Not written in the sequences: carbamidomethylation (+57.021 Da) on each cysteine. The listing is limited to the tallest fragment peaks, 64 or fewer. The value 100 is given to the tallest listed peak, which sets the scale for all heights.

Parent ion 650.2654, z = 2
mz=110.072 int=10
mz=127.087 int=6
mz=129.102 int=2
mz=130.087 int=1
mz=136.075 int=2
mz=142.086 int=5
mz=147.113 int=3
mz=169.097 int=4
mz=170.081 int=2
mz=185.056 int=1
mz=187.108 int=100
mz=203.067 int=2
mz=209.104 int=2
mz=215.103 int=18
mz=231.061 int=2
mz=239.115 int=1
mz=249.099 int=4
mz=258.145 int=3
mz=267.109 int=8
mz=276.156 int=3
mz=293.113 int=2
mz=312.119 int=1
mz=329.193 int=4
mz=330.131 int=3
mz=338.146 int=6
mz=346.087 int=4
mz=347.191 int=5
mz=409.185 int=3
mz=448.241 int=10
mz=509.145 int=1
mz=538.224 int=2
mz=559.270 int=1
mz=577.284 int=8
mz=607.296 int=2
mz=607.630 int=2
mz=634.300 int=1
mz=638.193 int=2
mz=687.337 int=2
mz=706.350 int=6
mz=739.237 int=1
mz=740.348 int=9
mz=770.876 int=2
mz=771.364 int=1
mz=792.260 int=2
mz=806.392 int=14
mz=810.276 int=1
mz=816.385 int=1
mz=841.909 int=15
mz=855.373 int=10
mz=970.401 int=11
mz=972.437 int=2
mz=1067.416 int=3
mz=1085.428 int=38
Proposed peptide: DVDDDYETAEK - high
Chemical formula: C53H78N12O26
Calculated monoisotopic mass: 1298.5150 Da
Precursor error: +0.9 ppm
Share of listed intensity explained: 67%
Cleavages seen: 9 of 10
From protein: AT-rich interactive domain-containing protein 4A (ARID4A, P29374)
Taxon: Homo sapiens
Observed mass: 1298.516 Da
Annotation: 187.108: a2; 1085.428: y9; 215.103: b2; 970.401: y8; 448.241: y4; 855.373: y7; 740.348: y6; 577.284: y5; 347.191: y3; 346.087: DDD internal; 1067.416: y9-H2O; 147.113: y1; 330.131: b3; 258.145: y2-H2O; 276.156: y2; 136.075: immonium Y; 293.113: YE internal; 129.102: y1-H2O; 231.061: DD internal; 203.067: DD-CO internal; 312.119: b3-H2O; 130.087: y1-NH3; 559.270: y5-H2O

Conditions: Taxonomy: Homo sapiens. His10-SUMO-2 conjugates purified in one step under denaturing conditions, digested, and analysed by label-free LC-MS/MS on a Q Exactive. Sample conditions: strain: U2OS; treatment: hydroxyurea; time: 24 h; extract: His10-SUMO-2 conjugate purification (denaturing). Cleavage enzyme: trypsin. Peptide fragmentation: HCD.